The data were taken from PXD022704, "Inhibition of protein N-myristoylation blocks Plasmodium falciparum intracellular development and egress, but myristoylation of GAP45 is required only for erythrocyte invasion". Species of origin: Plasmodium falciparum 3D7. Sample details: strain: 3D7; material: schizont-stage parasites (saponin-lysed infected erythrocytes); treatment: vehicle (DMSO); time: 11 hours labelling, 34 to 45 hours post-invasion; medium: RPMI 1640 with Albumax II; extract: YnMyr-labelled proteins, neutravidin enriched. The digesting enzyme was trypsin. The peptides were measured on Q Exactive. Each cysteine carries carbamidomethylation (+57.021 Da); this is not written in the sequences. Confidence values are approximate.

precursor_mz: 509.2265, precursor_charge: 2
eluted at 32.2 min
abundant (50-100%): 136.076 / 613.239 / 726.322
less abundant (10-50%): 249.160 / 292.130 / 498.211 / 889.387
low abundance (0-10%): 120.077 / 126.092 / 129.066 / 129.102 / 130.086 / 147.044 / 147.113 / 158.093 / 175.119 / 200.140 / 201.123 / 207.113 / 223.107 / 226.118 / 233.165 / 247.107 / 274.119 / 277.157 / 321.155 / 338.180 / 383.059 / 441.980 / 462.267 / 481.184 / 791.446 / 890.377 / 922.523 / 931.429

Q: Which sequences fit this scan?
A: GAYIDCYR 99%

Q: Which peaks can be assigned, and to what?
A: 175.119 is y1 | 338.180 is y2 | 498.211 is y3 | 613.239 is y4 | 726.322 is y5 | 889.387 is y6 | 129.066 is b2 | 292.130 is b3 | 158.093 is y1-NH3 | 321.155 is y2-NH3 | 481.184 is y3-NH3 | 274.119 is b3-H2O | 249.160 is internal YI-CO | 277.157 is internal YI | 136.076 is immonium Y

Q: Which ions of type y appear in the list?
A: y1, y2, y3, y4, y5 and y6.